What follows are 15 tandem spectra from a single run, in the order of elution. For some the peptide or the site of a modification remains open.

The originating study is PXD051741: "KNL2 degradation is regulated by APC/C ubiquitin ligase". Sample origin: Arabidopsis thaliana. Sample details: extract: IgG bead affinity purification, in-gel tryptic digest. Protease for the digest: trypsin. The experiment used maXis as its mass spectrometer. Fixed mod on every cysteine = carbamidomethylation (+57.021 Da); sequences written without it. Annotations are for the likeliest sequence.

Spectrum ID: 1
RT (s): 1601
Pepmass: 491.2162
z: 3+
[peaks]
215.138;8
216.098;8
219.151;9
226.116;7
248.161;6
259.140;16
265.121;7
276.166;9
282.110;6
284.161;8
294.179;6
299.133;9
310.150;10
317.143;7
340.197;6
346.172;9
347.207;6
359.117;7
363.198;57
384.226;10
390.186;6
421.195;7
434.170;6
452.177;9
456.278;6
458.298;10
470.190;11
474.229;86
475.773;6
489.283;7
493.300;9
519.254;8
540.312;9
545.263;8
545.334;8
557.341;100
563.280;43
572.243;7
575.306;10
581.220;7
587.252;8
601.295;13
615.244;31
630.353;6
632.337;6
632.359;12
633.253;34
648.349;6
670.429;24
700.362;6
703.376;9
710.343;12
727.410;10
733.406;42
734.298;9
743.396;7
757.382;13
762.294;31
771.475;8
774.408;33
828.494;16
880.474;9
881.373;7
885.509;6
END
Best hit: no reliable match

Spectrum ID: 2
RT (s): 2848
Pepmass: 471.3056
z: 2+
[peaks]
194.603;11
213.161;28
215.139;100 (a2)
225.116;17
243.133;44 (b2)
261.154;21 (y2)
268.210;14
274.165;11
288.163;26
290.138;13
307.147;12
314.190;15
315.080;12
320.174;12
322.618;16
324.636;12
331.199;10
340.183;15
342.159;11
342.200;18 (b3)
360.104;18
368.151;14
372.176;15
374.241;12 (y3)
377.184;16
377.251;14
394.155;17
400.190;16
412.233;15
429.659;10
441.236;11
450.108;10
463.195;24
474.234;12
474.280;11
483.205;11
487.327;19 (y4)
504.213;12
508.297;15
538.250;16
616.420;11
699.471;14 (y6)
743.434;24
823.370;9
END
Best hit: ELVLLLNK
Posterior probability: 75%
Close rivals: other, probability 25%

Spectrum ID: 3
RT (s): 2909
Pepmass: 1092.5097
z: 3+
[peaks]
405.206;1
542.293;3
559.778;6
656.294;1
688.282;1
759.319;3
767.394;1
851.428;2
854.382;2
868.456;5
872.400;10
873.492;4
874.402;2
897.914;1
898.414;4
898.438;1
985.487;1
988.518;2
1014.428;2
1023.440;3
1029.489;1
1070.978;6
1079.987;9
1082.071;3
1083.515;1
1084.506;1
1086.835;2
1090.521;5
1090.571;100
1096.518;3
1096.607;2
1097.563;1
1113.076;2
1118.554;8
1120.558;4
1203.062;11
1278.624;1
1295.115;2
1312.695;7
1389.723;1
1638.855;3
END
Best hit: unknown

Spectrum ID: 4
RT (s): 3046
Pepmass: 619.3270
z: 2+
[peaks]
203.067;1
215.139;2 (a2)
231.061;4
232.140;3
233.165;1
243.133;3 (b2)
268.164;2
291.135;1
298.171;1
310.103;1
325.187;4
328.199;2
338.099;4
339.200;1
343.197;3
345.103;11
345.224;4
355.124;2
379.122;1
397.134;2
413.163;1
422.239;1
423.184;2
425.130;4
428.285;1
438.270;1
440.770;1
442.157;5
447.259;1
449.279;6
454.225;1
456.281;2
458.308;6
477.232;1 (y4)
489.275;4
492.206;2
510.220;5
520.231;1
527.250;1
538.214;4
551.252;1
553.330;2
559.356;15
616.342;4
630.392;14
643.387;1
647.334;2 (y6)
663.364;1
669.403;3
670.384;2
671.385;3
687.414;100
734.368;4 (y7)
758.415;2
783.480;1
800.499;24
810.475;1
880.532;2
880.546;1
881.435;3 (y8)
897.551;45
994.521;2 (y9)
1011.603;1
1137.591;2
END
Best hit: LEIFSLGDQSK picked at isotope +1
Posterior probability: 35%
Close rivals: other, probability 65%

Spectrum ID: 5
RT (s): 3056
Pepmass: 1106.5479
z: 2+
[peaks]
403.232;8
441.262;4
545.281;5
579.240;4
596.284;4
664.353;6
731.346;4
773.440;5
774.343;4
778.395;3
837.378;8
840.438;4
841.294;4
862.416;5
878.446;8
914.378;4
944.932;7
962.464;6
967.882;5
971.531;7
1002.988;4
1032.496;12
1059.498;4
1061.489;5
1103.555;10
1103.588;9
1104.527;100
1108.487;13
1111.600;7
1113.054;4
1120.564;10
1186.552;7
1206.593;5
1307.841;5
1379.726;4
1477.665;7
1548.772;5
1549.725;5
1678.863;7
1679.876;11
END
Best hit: not identified

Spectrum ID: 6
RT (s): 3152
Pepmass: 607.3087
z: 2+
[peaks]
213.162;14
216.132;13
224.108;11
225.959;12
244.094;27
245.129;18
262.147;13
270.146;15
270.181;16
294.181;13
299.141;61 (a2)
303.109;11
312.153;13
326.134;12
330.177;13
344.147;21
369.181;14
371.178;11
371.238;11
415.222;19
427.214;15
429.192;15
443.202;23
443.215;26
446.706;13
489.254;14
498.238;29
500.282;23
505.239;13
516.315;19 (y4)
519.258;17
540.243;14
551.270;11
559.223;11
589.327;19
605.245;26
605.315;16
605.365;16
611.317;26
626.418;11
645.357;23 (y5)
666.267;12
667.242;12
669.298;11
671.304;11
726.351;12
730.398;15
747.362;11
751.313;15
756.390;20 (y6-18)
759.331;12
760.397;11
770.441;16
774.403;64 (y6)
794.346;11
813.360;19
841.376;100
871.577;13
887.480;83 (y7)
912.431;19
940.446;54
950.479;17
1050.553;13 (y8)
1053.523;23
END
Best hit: YYIEELIDR
Posterior probability: 95%
Modified residues: none; Precursor error: +0.2 ppm; Matched intensity: 22%

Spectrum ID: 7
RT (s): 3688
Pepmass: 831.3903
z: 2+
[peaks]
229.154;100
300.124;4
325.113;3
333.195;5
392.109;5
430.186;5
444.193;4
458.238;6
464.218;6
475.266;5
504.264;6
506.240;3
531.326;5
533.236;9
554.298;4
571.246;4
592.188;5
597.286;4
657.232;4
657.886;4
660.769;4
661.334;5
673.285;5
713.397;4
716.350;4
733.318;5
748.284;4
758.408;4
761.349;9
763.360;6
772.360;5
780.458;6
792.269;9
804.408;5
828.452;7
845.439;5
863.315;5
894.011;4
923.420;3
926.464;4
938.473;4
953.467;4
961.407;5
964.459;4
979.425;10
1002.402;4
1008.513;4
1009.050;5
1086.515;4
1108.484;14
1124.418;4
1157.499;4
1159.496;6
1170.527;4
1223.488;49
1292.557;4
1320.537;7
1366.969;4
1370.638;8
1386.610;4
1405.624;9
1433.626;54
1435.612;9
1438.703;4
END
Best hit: no peptide assigned

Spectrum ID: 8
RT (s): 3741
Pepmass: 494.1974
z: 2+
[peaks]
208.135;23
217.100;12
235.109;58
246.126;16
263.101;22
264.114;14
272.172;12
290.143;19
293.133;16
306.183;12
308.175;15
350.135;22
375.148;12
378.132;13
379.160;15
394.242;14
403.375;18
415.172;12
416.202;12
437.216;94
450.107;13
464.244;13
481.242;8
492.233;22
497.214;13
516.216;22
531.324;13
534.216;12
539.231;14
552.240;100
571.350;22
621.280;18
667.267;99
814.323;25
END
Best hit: not identified

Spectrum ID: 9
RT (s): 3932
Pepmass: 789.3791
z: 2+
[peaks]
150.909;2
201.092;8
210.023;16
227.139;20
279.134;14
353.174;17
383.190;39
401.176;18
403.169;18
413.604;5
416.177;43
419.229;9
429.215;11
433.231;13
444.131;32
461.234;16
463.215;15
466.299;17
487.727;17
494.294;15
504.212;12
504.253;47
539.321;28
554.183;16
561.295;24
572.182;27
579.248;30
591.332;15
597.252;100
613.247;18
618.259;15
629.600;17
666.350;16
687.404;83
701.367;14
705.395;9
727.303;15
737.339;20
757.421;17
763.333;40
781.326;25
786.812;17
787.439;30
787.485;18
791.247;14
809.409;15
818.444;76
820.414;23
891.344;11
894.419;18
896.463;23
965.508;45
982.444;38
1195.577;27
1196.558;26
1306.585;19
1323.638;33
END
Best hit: none found

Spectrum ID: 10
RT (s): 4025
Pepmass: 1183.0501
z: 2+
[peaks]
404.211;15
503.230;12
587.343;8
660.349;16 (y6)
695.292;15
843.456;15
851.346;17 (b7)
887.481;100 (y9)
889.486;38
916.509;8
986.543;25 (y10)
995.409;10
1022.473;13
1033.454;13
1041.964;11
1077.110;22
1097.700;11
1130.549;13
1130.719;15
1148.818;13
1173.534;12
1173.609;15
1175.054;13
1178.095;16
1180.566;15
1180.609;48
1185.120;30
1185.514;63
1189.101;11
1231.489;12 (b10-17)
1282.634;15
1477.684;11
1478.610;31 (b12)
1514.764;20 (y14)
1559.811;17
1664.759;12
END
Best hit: YDDLSEQSFYMVGGIDEVVAK
Posterior probability: 60%
Close rivals: other, probability 40%

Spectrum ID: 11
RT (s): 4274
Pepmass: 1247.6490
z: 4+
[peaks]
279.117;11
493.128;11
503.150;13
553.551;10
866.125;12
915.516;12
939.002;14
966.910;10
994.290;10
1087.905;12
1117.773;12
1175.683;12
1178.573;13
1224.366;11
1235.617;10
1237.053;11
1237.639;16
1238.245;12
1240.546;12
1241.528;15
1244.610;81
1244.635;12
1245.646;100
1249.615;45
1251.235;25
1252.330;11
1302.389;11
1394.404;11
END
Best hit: unknown

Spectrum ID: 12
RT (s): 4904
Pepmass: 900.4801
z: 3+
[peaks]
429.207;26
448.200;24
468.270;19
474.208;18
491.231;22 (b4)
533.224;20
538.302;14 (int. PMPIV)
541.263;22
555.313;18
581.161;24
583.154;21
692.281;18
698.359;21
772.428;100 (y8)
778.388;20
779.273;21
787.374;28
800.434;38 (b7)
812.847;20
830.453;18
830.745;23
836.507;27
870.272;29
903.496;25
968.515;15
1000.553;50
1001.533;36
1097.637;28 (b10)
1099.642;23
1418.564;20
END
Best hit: VYPMPIVAILSTGDELVEPTAGTLGR
Posterior probability: 60%
Close rivals: other, probability 40%

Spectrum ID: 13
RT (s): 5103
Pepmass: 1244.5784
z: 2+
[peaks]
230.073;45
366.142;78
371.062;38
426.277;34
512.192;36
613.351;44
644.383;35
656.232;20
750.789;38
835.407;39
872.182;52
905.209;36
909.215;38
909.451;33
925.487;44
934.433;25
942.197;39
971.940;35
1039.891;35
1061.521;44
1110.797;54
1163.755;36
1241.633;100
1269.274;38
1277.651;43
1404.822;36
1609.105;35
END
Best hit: no reliable match

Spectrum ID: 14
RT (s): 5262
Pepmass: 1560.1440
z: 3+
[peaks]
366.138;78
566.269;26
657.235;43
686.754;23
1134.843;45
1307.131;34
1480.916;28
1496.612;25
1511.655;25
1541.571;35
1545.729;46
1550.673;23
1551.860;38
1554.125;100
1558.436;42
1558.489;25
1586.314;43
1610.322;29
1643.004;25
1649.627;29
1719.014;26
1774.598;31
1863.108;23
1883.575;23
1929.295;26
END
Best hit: unknown

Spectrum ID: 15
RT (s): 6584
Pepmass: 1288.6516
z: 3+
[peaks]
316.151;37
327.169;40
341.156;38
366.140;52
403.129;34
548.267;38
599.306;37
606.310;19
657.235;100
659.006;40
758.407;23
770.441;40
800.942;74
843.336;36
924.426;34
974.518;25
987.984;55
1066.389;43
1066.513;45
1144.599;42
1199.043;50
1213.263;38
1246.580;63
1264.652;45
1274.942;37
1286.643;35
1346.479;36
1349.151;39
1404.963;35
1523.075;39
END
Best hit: unknown